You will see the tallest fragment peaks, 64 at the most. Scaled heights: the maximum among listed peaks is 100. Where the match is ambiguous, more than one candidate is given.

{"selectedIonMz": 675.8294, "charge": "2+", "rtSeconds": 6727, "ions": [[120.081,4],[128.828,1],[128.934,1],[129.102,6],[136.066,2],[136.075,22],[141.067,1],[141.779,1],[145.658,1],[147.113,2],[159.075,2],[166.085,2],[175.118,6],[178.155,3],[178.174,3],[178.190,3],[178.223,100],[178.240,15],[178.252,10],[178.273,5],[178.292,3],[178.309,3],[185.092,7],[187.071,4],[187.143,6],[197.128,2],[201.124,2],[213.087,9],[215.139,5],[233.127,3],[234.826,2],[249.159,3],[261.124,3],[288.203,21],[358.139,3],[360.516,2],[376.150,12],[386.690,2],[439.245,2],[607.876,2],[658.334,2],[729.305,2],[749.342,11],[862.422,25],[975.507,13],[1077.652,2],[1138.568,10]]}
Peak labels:
ion	m/z
y1 +R	175.118
y2 +I	288.203
y5 +C(+57.02)WD	749.342
y6 +L	862.422
y7 +I	975.507
y8 +Y	1138.568
b2 +DP	213.087
b3 +Y	376.150
b3-H2O	358.139
a2	185.092
Imm-Y	136.075
Best match: DPYILC(+57.02)WDIR
Estimated confidence: secure, 99%
Modified residues: carbamidomethylation on C6
Calculated mass: 1349.6438 Da
Share of listed intensity explained: 40%
Backbone bonds with an ion: 6 of 9
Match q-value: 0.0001
Observed mass: 1349.644 Da
Order not fixed by the main ion series: D1-P2, C6-D8

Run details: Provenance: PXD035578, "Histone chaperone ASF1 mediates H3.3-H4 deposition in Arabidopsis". The material is from Arabidopsis thaliana. Sample conditions: strain: Col-0; method: IP-MS, 140 min gradient, Orbitrap. Proteins were subjected to digestion with trypsin. The fragments were produced by HCD.